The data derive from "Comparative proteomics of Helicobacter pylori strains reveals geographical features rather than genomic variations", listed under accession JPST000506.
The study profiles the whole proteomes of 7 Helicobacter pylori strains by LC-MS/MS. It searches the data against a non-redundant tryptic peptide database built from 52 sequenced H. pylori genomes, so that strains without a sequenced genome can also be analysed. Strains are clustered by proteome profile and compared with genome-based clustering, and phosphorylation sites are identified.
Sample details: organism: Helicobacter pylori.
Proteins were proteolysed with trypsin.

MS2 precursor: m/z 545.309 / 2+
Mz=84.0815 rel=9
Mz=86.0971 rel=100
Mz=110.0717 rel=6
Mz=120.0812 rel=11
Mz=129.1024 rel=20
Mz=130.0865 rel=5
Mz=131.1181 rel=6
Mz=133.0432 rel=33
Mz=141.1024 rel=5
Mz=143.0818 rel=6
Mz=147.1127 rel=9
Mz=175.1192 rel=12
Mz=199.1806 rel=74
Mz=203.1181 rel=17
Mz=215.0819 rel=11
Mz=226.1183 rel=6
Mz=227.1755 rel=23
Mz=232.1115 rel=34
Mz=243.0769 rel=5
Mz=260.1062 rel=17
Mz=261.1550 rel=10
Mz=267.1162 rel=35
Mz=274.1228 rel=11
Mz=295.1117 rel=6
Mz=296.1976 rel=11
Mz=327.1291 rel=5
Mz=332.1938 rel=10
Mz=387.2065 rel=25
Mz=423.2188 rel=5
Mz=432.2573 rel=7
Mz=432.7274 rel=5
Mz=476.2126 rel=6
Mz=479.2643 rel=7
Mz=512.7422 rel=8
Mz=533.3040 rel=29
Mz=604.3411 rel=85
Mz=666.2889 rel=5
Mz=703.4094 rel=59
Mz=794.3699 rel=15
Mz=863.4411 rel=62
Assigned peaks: 86.0971 is immonium L/I, 133.0432 is immonium C(cam), 175.1192 is y1, 199.1806 is a2, 227.1755 is b2, 232.1115 is C[+57.0215]V-28 internal, 260.1062 is C[+57.0215]V internal, 274.1228 is LC[+57.0215] internal, 387.2065 is b3, 423.2188 is y8-18(2+), 432.2573 is y4, 533.3040 is y5, 604.3411 is y6, 703.4094 is y7, 863.4411 is y8
Proposed peptide: ILC[+57.0215]VATSAVR, probability 99%
Mods: carbamidomethylation on C3; Molecular formula: C46H84N14O14S; Explained intensity: 71%; Neutral mass: 1088.603 Da